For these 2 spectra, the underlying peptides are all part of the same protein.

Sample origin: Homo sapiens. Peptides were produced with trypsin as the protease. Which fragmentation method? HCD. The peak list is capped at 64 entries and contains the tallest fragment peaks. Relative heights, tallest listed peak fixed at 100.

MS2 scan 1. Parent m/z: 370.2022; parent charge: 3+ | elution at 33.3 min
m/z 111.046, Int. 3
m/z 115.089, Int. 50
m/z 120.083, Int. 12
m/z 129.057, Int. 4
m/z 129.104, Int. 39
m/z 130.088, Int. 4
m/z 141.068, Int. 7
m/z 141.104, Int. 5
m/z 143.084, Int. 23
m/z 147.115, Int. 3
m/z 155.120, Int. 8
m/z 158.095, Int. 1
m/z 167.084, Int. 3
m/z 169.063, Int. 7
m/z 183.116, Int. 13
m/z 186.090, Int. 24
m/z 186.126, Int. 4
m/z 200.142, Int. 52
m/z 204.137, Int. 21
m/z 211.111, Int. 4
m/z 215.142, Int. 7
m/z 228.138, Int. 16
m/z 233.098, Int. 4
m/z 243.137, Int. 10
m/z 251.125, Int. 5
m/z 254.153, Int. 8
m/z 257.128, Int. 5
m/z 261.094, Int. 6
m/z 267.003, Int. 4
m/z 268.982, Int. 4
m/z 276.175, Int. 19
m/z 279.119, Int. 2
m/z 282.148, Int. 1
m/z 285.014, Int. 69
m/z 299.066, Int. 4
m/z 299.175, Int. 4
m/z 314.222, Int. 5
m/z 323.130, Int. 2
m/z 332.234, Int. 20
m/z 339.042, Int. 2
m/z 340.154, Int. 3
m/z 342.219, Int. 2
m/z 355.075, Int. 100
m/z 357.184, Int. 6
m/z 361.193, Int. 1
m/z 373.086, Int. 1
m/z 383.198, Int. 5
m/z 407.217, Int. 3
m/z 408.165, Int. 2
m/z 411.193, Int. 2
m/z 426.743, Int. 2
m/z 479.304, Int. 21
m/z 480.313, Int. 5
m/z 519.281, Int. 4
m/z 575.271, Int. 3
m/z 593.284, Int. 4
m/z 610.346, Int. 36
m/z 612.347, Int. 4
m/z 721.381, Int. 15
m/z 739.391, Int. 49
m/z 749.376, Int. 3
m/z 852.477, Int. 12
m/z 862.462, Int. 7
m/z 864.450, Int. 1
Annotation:
| m/z | ion |
|---|---|
| 115.089 | a2+ |
| 120.083 | immonium F |
| 129.104 | y1-H2O+ |
| 130.088 | y1-NH3+ |
| 143.084 | b2+ |
| 147.115 | y1+ |
| 186.126 | y2-H2O+ |
| 204.137 | y2+ |
| 257.128 | b3+ |
| 299.175 | internal-ANL |
| 314.222 | y3-H2O+ |
| 332.234 | y3+ |
| 357.184 | internal-NLE |
| 361.193 | y6-H2O++ |
| 407.217 | internal-MFK |
| 408.165 | internal-EMF |
| 426.743 | y7++ |
| 479.304 | y4+ |
| 519.281 | y9++ |
| 610.346 | y5+ |
| 721.381 | y6-H2O+ |
| 739.391 | y6+ |
| 852.477 | y7+ |
Suggested sequence: AANLEMFKGK, 0.99

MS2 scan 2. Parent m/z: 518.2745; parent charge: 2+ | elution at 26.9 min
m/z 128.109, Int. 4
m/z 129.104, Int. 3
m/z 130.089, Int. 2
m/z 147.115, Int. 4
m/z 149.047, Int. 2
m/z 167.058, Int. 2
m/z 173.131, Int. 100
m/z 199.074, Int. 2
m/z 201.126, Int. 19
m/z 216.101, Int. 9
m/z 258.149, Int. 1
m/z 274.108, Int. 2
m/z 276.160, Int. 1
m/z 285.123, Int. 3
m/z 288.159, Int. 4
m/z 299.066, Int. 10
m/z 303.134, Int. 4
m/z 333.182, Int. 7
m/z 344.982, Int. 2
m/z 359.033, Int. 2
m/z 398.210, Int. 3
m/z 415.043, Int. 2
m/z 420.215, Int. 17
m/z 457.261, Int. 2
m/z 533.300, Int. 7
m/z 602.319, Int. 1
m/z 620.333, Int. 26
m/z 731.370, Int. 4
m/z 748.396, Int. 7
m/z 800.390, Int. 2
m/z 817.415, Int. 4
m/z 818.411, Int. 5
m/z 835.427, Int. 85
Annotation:
| m/z | ion |
|---|---|
| 129.104 | y1-H2O+ |
| 130.089 | y1-NH3+ |
| 147.115 | y1+ |
| 173.131 | a2+ |
| 201.126 | b2+ |
| 216.101 | internal-SQ |
| 258.149 | y5-H2O++ |
| 274.108 | internal-SGQ(+0.98) |
| 276.160 | y2+ |
| 285.123 | internal-SQS-H2O |
| 288.159 | b3+ |
| 303.134 | internal-SQS |
| 333.182 | y3+ |
| 398.210 | b4-H2O+ |
| 420.215 | y4+ |
| 533.300 | y5+ |
| 602.319 | y6-H2O+ |
| 620.333 | y6+ |
| 731.370 | y7-NH3+ |
| 748.396 | y7+ |
| 817.415 | y8-H2O+ |
| 835.427 | y8+ |
Suggested sequence: SISQSISGQ(+0.98)K, 0.99

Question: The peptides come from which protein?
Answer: Transcriptional repressor p66-beta (GATAD2B, Q8WXI9).

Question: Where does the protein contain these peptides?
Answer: AANLEMFKGK (148-157), SISQSISGQK (584-593).

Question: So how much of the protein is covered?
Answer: They account for 20 of the protein's 593 residues (3%).